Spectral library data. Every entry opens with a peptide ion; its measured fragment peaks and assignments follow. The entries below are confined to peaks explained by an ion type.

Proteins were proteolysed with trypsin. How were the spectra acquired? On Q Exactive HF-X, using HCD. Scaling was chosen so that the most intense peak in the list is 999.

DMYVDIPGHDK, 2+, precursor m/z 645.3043
• 110.073 ... 96 [immonium H]
• 129.104 ... 247 [y1-H2O]
• 130.088 ... 122 [y1-NH3]
• 136.078 ... 876 [immonium Y]
• 147.115 ... 355 [y1]
• 219.083 ... 622 [a2]
• 247.078 ... 637 [b2]
• 378.171 ... 179 [int. YVD]
• 383.197 ... 229 [int. DIPG]
• 399.203 ... 107 [y3]
• 407.173 ... 141 [int. PGHD]
• 410.144 ... 338 [b3]
• 535.268 ... 88 [y5-H2O]
• 553.280 ... 999 [y5]
• 666.365 ... 252 [y6]
• 781.394 ... 447 [y7]
• 880.464 ... 345 [y8]
• 1043.528 ... 185 [y9]
Probability correct: 0.99

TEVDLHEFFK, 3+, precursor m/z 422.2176
• 102.057 ... 149 [immonium E]
• 110.073 ... 490 [immonium H]
• 120.083 ... 378 [immonium F]
• 129.104 ... 449 [y1-H2O]
• 130.088 ... 332 [y1-NH3]
• 147.115 ... 458 [y1]
• 187.110 ... 88 [int. VD-CO]
• 203.105 ... 999 [a2]
• 213.090 ... 94 [b2-H2O]
• 215.106 ... 137 [int. VD]
• 231.101 ... 422 [b2]
• 239.117 ... 174 [int. HE-CO]
• 251.154 ... 100 [int. LH]
• 267.112 ... 71 [int. HE]
• 294.185 ... 186 [y2]
• 354.184 ... 340 [y5^2]
• 366.182 ... 71 [int. DLH]
• 380.197 ... 67 [int. LHE]
• 410.727 ... 355 [y6^2]
• 414.183 ... 64 [int. HEF]
• 441.254 ... 187 [y3]
• 468.241 ... 400 [y7^2]
• 495.223 ... 99 [int. DLHE]
• 517.776 ... 388 [y8^2]
• 552.290 ... 79 [y4-H2O]
• 570.299 ... 296 [y4]
• 573.293 ... 226 [y9-H2O^2]
• 707.361 ... 337 [y5]
• 820.449 ... 135 [y6]
• 935.476 ... 277 [y7]
Probability correct: 0.99

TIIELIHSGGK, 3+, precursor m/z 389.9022
• 102.057 ... 17 [immonium E]
• 110.073 ... 75 [immonium H]
• 129.104 ... 49 [y1-H2O]
• 130.088 ... 28 [y1-NH3]
• 147.115 ... 51 [y1]
• 187.147 ... 999 [a2]
• 197.131 ... 27 [b2-H2O]
• 199.183 ... 75 [int. II-CO]
• 204.138 ... 11 [y2]
• 215.142 ... 379 [b2]
• 225.102 ... 27 [int. HS]
• 227.179 ... 24 [int. II]
• 243.137 ... 296 [int. IE]
• 251.153 ... 11 [int. IH]
• 261.160 ... 35 [y3]
• 299.673 ... 16 [y6^2]
• 330.181 ... 10 [y4-H2O]
• 339.146 ... 13 [int. HSGG]
• 348.192 ... 119 [y4]
• 356.219 ... 109 [y7^2]
• 364.239 ... 28 [int. LIH]
• 411.732 ... 98 [y8-H2O^2]
• 420.738 ... 46 [y8^2]
• 451.271 ... 11 [int. LIHS]
• 467.242 ... 37 [y5-H2O]
• 477.281 ... 86 [y9^2]
• 485.253 ... 208 [y5]
• 493.286 ... 13 [int. ELIH]
• 580.323 ... 25 [y6-H2O]
• 598.339 ... 129 [y6]
• 693.410 ... 21 [y7-H2O]
• 711.425 ... 248 [y7]
• 822.456 ... 39 [y8-H2O]
• 840.468 ... 165 [y8]
Probability correct: 0.99

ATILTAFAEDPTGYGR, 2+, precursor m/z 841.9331
• 120.083 ... 104 [immonium F]
• 136.078 ... 47 [immonium Y]
• 173.095 ... 93 [b2]
• 175.122 ... 50 [y1]
• 197.131 ... 63 [int. TI-H2O]
• 199.183 ... 70 [int. IL-CO]
• 215.142 ... 118 [int. TI]
• 227.179 ... 60 [int. IL]
• 232.144 ... 146 [y2]
• 268.169 ... 677 [b3-H2O]
• 286.180 ... 265 [b3]
• 310.217 ... 56 [int. TIL-H2O]
• 328.227 ... 70 [int. TIL]
• 371.273 ... 50 [a4]
• 381.256 ... 50 [b4-H2O]
• 399.266 ... 95 [b4]
• 452.230 ... 56 [y4]
• 482.304 ... 118 [b5-H2O]
• 500.313 ... 80 [b5]
• 553.345 ... 153 [b6-H2O]
• 571.355 ... 47 [b6]
• 650.334 ... 999 [y6]
• 700.416 ... 56 [b7-H2O]
• 765.363 ... 202 [y7]
• 894.406 ... 301 [y8]
• 965.445 ... 513 [y9]
• 1112.515 ... 617 [y10]
• 1183.552 ... 408 [y11]
• 1284.603 ... 447 [y12]
• 1397.692 ... 110 [y13]
Probability correct: 0.99

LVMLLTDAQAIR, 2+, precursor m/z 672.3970
• 104.055 ... 129 [immonium M]
• 175.122 ... 131 [y1]
• 185.167 ... 721 [a2]
• 199.183 ... 52 [int. LL-CO]
• 213.163 ... 899 [b2]
• 215.143 ... 53 [int. LT]
• 217.140 ... 294 [int. ML-CO]
• 227.178 ... 61 [int. LL]
• 231.120 ... 54 [int. VM]
• 245.135 ... 249 [int. ML]
• 288.206 ... 50 [y2]
• 337.192 ... 170 [y6^2]
• 344.205 ... 543 [b3]
• 358.220 ... 131 [int. MLL]
• 429.296 ... 93 [a4]
• 457.290 ... 162 [b4]
• 487.305 ... 61 [y4]
• 558.343 ... 334 [y5]
• 774.421 ... 999 [y7]
• 869.487 ... 52 [y8-H2O]
• 887.507 ... 885 [y8]
• 1000.592 ... 419 [y9]
• 1131.634 ... 500 [y10]
Probability correct: 0.99